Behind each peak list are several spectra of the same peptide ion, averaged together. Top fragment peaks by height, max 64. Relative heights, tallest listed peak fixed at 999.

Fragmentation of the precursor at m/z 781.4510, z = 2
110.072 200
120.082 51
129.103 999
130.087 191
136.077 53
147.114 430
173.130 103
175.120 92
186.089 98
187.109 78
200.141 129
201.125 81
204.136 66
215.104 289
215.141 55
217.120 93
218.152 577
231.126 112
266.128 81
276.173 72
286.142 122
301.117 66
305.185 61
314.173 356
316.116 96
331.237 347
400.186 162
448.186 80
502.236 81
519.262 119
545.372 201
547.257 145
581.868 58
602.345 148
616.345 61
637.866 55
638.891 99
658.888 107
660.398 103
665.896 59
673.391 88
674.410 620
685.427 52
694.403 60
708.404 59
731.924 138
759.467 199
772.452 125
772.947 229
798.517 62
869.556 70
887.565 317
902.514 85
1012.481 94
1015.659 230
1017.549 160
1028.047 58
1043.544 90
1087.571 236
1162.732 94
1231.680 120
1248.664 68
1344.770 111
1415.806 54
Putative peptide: VDANFKKVDTILAK
Confidence in the match: 99%
Molecular formula: C71H120N18O21 | Backbone bonds with an ion: 12 of 13 | Protein's organism: Escherichia coli | Order not fixed by the main ion series: T10-I11
Explained peaks:
y1 +K 147.114
y2 +A 218.152
y3 +L 331.237
y5 +TI 545.372
y6 +D 660.398
y7 +V 759.467
y8 +K 887.565
y9 +K 1015.659
y10 +F 1162.732
y10^2 581.868
y11^2 +N 638.891
y12^2 +A 674.410
y13^2 +D 731.924
b2 +VD 215.104
b3 +A 286.142
b4 +N 400.186
b5 +F 547.257
b8 +KKV 902.514
b9 +D 1017.549
b11 +TI 1231.680
b11^2 616.345
b12 +L 1344.770
b13 +A 1415.806
b13^2 708.404
y1-H2O 129.103
y1-NH3 130.087
y2-H2O 200.141
y2-NH3 201.125
y8-H2O 869.556
y12-NH3^2 665.896
a2 187.109
a5 519.262
precursor-H2O^2 772.452
precursor-NH3^2 772.947
int. AN 186.089
int. TI 215.141
int. FK 276.173
int. DAN 301.117
int. DANF 448.186
F immonium 120.082

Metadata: In terms of species, the sample is from Escherichia coli. Fragmentation: HCD.